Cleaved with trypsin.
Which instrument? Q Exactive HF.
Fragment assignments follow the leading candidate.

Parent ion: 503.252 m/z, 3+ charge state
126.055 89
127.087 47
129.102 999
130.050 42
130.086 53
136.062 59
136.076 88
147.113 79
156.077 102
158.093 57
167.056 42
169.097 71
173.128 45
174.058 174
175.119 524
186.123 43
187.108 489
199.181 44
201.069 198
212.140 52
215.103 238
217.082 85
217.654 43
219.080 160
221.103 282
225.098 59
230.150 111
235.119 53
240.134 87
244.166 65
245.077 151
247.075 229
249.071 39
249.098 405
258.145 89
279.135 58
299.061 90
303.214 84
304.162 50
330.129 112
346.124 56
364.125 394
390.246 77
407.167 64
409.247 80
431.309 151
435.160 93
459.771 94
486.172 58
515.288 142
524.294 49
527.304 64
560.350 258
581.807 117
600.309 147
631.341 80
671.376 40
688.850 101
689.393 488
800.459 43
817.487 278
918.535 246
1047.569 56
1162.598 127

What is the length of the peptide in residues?
Residue count: 12.

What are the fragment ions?
175.119  y1 +R
303.214  y2 +K
431.309  y3 +K
560.350  y4 +E
689.393  y5 +E
817.487  y6 +K
409.247  y6²⁺
918.535  y7 +T
459.771  y7²⁺
1047.569  y8 +E
524.294  y8²⁺
1162.598  y9 +D
581.807  y9²⁺
631.341  y10²⁺ +V
688.850  y11²⁺ +D
247.075  b2 +MD
158.093  y1-NH3
671.376  y5-H2O
800.459  y6-NH3
515.288  y8-H2O²⁺
219.080  a2
330.129  DVD internal
346.124  DET internal

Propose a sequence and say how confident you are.
MDVDETKEEKKR (confident)

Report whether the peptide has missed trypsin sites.
3 missed: after K7, K10 and K11.

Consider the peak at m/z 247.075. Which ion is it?
For m/z 247.075, the assignment is b2: the first 2 residues (MD), charge 1+.

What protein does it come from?
H/ACA ribonucleoprotein complex subunit cbf5 (cbf5, O43102, Aspergillus fumigatus), residues 435 to 446 (not unique: other genes encoding it, 3).

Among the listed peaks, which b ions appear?
b2.